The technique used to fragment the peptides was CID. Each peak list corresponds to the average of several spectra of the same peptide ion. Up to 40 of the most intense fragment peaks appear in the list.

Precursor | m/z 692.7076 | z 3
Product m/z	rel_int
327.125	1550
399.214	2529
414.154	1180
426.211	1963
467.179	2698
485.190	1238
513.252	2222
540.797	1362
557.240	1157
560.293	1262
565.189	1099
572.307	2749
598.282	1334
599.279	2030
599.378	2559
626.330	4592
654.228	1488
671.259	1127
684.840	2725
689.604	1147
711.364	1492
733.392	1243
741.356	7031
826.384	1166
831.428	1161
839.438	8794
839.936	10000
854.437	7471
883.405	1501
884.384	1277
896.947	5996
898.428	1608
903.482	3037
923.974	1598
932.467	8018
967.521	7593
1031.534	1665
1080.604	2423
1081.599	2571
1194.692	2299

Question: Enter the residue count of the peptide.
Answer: Length: 19 residues.

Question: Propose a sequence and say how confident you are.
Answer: IVADPDNSALLLLDLSHNR, probability 0.99

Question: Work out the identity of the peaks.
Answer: y3 = 426.21, y4 = 513.25, y5 = 626.33, y6 = 741.36, y7 = 854.44, y8 = 967.52, y9 = 1080.60, y9^2+ = 540.80, y13^2+ = 733.39, y15^2+ = 839.44, y16^2+ = 896.95, y17^2+ = 932.47, b4 = 399.21, b9 = 883.41, internal PDN = 327.13, internal PDNS = 414.15, internal PDNSA = 485.19, internal PDNSAL = 598.28, y15^2+ isotope = 839.94, y9 isotope = 1081.60

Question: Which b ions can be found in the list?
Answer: b4 and b9.

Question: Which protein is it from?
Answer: Leucine-rich repeat receptor-like protein FASCIATED EAR2 (FEA2, Q940E8), residues 196 to 214.

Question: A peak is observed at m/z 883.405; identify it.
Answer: That peak, m/z 883.405, is b9: the first 9 residues (IVADPDNSA), charge 1+.